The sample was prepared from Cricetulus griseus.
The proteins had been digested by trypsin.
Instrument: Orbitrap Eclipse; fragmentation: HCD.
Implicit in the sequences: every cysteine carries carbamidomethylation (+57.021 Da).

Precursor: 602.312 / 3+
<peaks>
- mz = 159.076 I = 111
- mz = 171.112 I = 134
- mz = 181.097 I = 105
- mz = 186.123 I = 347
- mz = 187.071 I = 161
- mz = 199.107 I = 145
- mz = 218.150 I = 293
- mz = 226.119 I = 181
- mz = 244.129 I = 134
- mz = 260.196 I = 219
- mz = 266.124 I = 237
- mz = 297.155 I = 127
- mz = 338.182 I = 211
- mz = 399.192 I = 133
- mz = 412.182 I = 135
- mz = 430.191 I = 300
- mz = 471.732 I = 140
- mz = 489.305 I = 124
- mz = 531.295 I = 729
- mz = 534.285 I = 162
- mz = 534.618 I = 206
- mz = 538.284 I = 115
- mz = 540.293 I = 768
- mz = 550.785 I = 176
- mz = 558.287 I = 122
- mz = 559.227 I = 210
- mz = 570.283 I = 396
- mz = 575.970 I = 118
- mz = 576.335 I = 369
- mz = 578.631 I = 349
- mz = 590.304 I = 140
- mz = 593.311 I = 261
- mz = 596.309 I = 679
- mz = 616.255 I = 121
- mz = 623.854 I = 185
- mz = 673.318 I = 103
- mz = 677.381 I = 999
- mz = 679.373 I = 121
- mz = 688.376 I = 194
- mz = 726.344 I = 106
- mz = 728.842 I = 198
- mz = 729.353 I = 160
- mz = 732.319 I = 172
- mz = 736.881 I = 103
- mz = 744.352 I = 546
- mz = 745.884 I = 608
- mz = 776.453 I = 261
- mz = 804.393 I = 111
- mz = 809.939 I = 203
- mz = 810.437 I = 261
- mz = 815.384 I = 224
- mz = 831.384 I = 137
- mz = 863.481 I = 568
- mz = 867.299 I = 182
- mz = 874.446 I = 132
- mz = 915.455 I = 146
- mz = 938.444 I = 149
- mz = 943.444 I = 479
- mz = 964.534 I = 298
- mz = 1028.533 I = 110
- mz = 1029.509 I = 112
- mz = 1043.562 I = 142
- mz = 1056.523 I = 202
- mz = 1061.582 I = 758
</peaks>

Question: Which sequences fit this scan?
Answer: ADKDEGKPTSVTSGTLAK (0.99)

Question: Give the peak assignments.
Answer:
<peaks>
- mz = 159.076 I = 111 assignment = a2
- mz = 171.112 I = 134 assignment = PT-CO internal
- mz = 181.097 I = 105 assignment = PT-H2O internal
- mz = 186.123 I = 347 assignment = GK internal
- mz = 187.071 I = 161 assignment = b2
- mz = 199.107 I = 145 assignment = PT internal
- mz = 218.150 I = 293 assignment = y2
- mz = 226.119 I = 181 assignment = unassigned
- mz = 244.129 I = 134 assignment = DK internal
- mz = 260.196 I = 219 assignment = unassigned
- mz = 266.124 I = 237 assignment = unassigned
- mz = 297.155 I = 127 assignment = b3-H2O
- mz = 338.182 I = 211 assignment = unassigned
- mz = 399.192 I = 133 assignment = unassigned
- mz = 412.182 I = 135 assignment = b4-H2O
- mz = 430.191 I = 300 assignment = b4
- mz = 471.732 I = 140 assignment = b9²⁺
- mz = 489.305 I = 124 assignment = y5
- mz = 531.295 I = 729 assignment = y11²⁺
- mz = 534.285 I = 162 assignment = unassigned
- mz = 534.618 I = 206 assignment = unassigned
- mz = 538.284 I = 115 assignment = unassigned
- mz = 540.293 I = 768 assignment = y16³⁺
- mz = 550.785 I = 176 assignment = unassigned
- mz = 558.287 I = 122 assignment = unassigned
- mz = 559.227 I = 210 assignment = b5
- mz = 570.283 I = 396 assignment = unassigned
- mz = 575.970 I = 118 assignment = unassigned
- mz = 576.335 I = 369 assignment = y6
- mz = 578.631 I = 349 assignment = y17³⁺
- mz = 590.304 I = 140 assignment = unassigned
- mz = 593.311 I = 261 assignment = unassigned
- mz = 596.309 I = 679 assignment = prec-H2O³⁺
- mz = 616.255 I = 121 assignment = b6
- mz = 623.854 I = 185 assignment = y13²⁺
- mz = 673.318 I = 103 assignment = unassigned
- mz = 677.381 I = 999 assignment = y7
- mz = 679.373 I = 121 assignment = y14-H2O²⁺
- mz = 688.376 I = 194 assignment = y14²⁺
- mz = 726.344 I = 106 assignment = b7-H2O
- mz = 728.842 I = 198 assignment = b15-H2O²⁺
- mz = 729.353 I = 160 assignment = unassigned
- mz = 732.319 I = 172 assignment = unassigned
- mz = 736.881 I = 103 assignment = y15-H2O²⁺
- mz = 744.352 I = 546 assignment = b7
- mz = 745.884 I = 608 assignment = y15²⁺
- mz = 776.453 I = 261 assignment = y8
- mz = 804.393 I = 111 assignment = unassigned
- mz = 809.939 I = 203 assignment = y16²⁺
- mz = 810.437 I = 261 assignment = y16²⁺+i
- mz = 815.384 I = 224 assignment = unassigned
- mz = 831.384 I = 137 assignment = unassigned
- mz = 863.481 I = 568 assignment = y9
- mz = 867.299 I = 182 assignment = unassigned
- mz = 874.446 I = 132 assignment = unassigned
- mz = 915.455 I = 146 assignment = unassigned
- mz = 938.444 I = 149 assignment = unassigned
- mz = 943.444 I = 479 assignment = unassigned
- mz = 964.534 I = 298 assignment = y10
- mz = 1028.533 I = 110 assignment = unassigned
- mz = 1029.509 I = 112 assignment = unassigned
- mz = 1043.562 I = 142 assignment = y11-H2O
- mz = 1056.523 I = 202 assignment = unassigned
- mz = 1061.582 I = 758 assignment = y11
</peaks>